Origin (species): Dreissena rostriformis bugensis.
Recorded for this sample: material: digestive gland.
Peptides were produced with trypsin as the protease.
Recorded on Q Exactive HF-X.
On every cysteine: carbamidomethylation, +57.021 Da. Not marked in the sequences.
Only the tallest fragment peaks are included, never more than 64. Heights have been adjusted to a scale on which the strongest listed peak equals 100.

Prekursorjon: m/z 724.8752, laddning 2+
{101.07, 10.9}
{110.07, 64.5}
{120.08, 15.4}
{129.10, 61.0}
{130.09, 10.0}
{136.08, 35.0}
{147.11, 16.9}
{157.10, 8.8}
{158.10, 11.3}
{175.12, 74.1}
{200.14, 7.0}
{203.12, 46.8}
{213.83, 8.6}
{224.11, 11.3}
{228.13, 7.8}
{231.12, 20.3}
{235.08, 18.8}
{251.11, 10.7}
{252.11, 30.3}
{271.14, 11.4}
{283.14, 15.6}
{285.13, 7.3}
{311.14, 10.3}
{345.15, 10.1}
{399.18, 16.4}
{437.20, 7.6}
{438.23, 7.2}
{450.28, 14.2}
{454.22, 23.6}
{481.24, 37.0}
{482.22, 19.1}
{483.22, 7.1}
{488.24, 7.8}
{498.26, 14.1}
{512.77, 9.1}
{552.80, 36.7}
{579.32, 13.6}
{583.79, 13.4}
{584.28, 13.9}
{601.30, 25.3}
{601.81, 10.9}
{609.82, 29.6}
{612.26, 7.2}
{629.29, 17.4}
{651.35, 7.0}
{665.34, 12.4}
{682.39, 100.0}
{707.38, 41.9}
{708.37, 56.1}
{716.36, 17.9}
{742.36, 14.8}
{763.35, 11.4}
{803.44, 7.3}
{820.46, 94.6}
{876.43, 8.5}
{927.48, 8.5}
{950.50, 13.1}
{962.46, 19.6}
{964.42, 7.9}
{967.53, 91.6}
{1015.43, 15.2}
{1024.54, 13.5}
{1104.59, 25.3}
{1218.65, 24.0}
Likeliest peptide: MVNHFIQEFKR
Probability correct: 99%
Next best: none
Elemental formula: C66H101N19O16S; Monoisotopic mass: 1447.7394 Da; Bond coverage: 8 of 10; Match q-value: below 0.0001; Neutral mass: 1447.736 Da; Order not fixed by the main ion series: M1-V2, F9-K10
Marked peaks:
- 175.12: y1 +R
- 450.28: y3 +FK
- 579.32: y4 +E
- 707.38: y5 +Q
- 820.46: y6 +I
- 967.53: y7 +F
- 1104.59: y8 +H
- 552.80: y8(2+)
- 1218.65: y9 +N
- 609.82: y9(2+)
- 231.12: b2 +MV
- 345.15: b3 +N
- 482.22: b4 +H
- 629.29: b5 +F
- 742.36: b6 +I
- 803.44: y6-17
- 950.50: y7-17
- 612.26: b5-17
- 203.12: a2
- 454.22: a4
- 716.36: p-17(2+)
- 224.11: int. NH-28
- 252.11: int. NH
- 285.13: int. HF
- 399.18: int. NHF
- 101.07: imm Q
- 110.07: imm H
- 120.08: imm F